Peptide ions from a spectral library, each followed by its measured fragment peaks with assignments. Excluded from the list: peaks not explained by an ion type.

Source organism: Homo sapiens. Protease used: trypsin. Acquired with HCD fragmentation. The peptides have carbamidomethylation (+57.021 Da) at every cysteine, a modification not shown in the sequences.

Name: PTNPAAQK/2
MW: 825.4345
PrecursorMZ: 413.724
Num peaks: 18
101.071 17 immonium Q
129.102 100 y1-H2O
130.086 57 y1-NH3
147.112 69 y1
171.113 27 a2
181.095 7 b2-H2O
199.107 17 b2
240.134 13 internal-PAA
257.159 5 y2-H2O
258.145 16 y2-NH3
275.170 7 y2
295.139 18 b3-H2O
313.150 14 b3
346.208 5 y3
368.191 15 internal-PAAQ
514.298 53 y5
628.345 31 y6
729.384 33 y7
Conf.: confident, 99%

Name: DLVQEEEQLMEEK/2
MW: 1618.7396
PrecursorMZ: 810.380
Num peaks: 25
101.071 14 immonium Q
102.055 5 immonium E
129.102 25 y1-H2O
147.113 18 y1
201.123 59 a2
228.134 26 internal-VQ
229.118 100 b2
258.108 10 internal-QE
258.144 10 y2-H2O
276.155 16 y2
328.187 22 b3
357.177 6 internal-VQE
387.187 13 y3-H2O
405.195 16 y3
536.238 25 y4
637.780 16 y10-H2O 2+
638.282 20 y10-NH3 2+
649.317 10 y5
777.379 5 y6
906.420 12 y7
1035.459 15 y8
1164.503 32 y9
1274.552 5 y10-H2O
1275.549 20 y10-NH3
1292.567 21 y10
Conf.: confident, 99%

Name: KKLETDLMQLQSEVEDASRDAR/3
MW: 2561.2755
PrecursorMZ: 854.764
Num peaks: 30
101.071 5 immonium Q
101.108 5 a1
102.055 15 immonium E
129.102 55 b2 2+
175.119 11 y1
240.170 7 b2-NH3
246.156 100 y2
257.197 25 b2
329.181 4 internal-LQS
338.180 17 y6 2+
352.270 4 b3-H2O
370.281 11 b3
395.693 5 y7 2+
499.323 7 b4
600.372 4 b5
675.352 5 y6
715.397 6 b6
802.389 5 y14 2+
812.066 30 y21 3+
848.762 11 parent-H2O 3+
849.093 28 parent-NH3 3+
867.906 8 y15 2+
924.448 17 y16 2+
981.961 13 y17 2+
1032.485 24 y18 2+
1097.007 26 y19 2+
1150.560 5 b20-NH3 2+
1153.549 59 y20 2+
1159.069 31 b20 2+
1217.599 11 y21 2+
Conf.: confident, 99%

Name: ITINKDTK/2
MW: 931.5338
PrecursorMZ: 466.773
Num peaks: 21
129.102 100 y1-H2O
130.086 8 y1-NH3
147.113 17 y1
187.143 68 a2
197.127 12 b2-H2O
215.138 37 b2
230.149 12 y2-H2O
248.159 71 y2
310.212 5 b3-H2O
358.171 10 internal-NKD
363.185 11 y3
410.230 22 y7 2+
471.253 19 internal-INKD
491.279 12 y4
587.308 4 y5-H2O
588.297 4 y5-NH3
605.324 40 y5
668.355 8 b6-NH3
685.380 35 b6
718.406 71 y6
819.454 57 y7
Conf.: confident, 99%